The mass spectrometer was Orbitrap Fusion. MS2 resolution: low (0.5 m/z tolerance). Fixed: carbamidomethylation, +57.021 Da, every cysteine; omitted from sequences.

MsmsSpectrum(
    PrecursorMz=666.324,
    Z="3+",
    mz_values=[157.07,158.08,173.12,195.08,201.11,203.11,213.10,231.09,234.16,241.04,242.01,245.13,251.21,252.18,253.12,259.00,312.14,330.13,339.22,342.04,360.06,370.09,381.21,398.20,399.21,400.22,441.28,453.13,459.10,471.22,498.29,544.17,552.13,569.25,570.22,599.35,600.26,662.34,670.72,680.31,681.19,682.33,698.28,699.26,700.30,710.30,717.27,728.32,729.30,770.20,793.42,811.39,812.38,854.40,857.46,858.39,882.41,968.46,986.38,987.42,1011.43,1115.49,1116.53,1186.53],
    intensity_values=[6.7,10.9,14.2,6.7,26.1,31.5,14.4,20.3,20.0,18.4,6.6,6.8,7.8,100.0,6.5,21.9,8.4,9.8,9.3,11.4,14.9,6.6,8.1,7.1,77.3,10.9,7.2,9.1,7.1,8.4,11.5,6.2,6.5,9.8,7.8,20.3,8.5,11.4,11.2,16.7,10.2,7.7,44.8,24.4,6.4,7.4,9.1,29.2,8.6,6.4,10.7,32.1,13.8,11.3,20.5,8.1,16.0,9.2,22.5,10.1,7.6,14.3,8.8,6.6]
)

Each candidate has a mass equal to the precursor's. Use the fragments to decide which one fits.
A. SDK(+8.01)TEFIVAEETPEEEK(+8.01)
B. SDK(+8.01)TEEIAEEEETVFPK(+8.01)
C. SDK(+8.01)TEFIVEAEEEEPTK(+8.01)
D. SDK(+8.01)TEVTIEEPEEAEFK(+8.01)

Option B: SDK(+8.01)TEEIAEEEETVFPK(+8.01). Matching b and y ions: 6 for A, 18 for B, 5 for C and 10 for D.

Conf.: 99%
Peak labels:
203.11,b2
234.16,y2-H2O
252.18,y2
339.22,b3
381.21,y3-H2O
399.21,y3
400.22,y3 iso1
498.29,y4
552.13,b5-NH3
569.25,b5
599.35,y5
600.26,y5 iso1
680.31,b6-H2O
698.28,b6
699.26,b6 iso1
710.30,y6-H2O
728.32,y6
729.30,y6 iso1
793.42,b7-H2O
811.39,b7
812.38,b7 iso1
857.46,y7
858.39,y7 iso1
882.41,b8
968.46,y8-H2O
986.38,y8
987.42,y8 iso1
1011.43,b9
1115.49,y9
1116.53,y9 iso1
1186.53,y10